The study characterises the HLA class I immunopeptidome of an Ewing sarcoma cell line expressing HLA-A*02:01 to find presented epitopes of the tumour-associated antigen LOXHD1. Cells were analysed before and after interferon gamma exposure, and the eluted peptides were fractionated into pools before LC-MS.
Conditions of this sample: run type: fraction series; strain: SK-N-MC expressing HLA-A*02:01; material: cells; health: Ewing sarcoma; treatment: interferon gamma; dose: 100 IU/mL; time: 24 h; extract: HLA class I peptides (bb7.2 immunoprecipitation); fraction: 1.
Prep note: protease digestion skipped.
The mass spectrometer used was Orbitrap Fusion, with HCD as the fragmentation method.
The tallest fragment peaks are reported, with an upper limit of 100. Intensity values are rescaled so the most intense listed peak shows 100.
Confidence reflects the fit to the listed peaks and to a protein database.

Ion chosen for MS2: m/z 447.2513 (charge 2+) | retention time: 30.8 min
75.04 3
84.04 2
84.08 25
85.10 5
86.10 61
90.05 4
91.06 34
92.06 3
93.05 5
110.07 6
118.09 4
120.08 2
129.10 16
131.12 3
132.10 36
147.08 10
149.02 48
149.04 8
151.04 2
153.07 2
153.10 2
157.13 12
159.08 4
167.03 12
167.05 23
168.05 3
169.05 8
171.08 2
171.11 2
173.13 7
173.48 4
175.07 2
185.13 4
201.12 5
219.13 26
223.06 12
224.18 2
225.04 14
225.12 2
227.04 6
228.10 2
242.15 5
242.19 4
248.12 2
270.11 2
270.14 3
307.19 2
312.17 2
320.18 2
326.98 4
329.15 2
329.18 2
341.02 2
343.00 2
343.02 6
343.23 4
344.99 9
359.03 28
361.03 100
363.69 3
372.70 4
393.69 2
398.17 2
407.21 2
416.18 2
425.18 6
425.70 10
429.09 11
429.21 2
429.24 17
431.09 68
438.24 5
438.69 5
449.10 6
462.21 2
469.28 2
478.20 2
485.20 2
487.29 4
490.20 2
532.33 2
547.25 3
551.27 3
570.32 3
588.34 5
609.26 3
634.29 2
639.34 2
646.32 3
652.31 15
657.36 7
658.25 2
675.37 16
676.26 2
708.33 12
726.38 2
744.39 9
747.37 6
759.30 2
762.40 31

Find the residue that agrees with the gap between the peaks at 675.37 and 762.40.
Subtraction gives 87.03, which matches the residue mass of serine (S) (87.03).

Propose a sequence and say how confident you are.
KLTGSTSSL
Est. probability: 0.99
Lower-ranked matches: n/a

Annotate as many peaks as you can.
86.10 (imm L/I) | 132.10 (y1) | 762.40 (b8) | 219.13 (y2) | 84.08 (imm K-17) | 675.37 (b7) | 744.39 (b8-18) | 657.36 (b7-18) | 588.34 (b6) | 201.12 (y2-18) | 438.24 (p-18^2) | 242.19 (b2) | 487.29 (b5) | 372.70 (b8-18^2) | 343.23 (b3) | 570.32 (b6-18) | 551.27 (y6) | 224.18 (b2-18) | 329.18 (b7-18^2) | 407.21 (y4) | 469.28 (b5-18)

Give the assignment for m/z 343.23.
The peak at m/z 343.23 comes from b3, that is, the first 3 residues (KLT), charge 1+.

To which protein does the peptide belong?
Exocyst complex component 1 (EXOC1, Q9NV70), residues 466 to 474.

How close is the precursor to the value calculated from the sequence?
Expected m/z 447.2506; deviation +1.7 ppm.

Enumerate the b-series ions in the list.
b2, b3, b5, b6, b7 and b8.